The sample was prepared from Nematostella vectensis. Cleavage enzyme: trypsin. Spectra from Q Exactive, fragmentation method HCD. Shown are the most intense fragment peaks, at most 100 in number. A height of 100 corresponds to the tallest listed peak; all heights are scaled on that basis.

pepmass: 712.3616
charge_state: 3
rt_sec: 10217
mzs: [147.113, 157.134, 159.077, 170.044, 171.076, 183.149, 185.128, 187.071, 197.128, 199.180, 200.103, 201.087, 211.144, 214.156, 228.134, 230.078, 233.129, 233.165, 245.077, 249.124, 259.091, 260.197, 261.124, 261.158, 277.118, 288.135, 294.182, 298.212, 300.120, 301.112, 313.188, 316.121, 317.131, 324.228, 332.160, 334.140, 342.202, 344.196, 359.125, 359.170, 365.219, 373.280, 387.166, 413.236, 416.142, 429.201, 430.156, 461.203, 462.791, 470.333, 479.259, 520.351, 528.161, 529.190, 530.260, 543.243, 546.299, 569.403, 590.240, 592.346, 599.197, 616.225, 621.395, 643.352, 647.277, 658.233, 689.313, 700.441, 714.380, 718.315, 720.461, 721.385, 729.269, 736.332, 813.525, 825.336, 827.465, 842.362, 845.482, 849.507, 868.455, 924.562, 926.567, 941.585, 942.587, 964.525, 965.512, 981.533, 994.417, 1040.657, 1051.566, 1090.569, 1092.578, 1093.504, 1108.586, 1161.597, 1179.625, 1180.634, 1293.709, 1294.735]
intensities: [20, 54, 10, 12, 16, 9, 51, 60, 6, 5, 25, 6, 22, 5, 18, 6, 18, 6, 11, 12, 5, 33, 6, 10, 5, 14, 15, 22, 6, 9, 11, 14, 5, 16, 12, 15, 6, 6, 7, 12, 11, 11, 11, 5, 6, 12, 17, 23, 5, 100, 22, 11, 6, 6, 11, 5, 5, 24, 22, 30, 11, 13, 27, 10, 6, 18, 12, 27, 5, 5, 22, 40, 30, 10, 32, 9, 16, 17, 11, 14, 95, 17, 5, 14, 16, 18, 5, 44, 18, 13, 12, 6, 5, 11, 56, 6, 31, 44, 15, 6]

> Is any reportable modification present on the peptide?
Yes, the peptide carries acetylation on the N-terminus.

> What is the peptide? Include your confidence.
[+42.0106]-AGENDEALIAQLFEINAFK (confidence 0.99)

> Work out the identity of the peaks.
y1+ (147.113); b2+ (171.076); y2+ (294.182); b3+ (300.120); GEN internal (301.112); IAQ internal (313.188); y3+ (365.219); GEND internal (416.142); DEAL internal (429.201); NDEA internal (430.156); y4+ (479.259); b5+ (529.190); y9-H2O++ (546.299); y5+ (592.346); b6+ (658.233); y6+ (721.385); b7+ (729.269); b8-NH3+ (825.336); b8+ (842.362); y7+ (868.455); y8-NH3+ (964.525); y8+ (981.533); y9-NH3+ (1092.578); y10+ (1180.634); y11+ (1293.709)
Probably co-isolated: AILLDAFTIAGSDEVTFILK (3+), giving b2+ (185.128); y2+ (260.197); b3+ (298.212); y3+ (373.280); y4+ (520.351); y5+ (621.395); y6+ (720.461); b8+ (845.482); y7+ (849.507); y9+ (1051.566); y10+ (1108.586); y11+ (1179.625)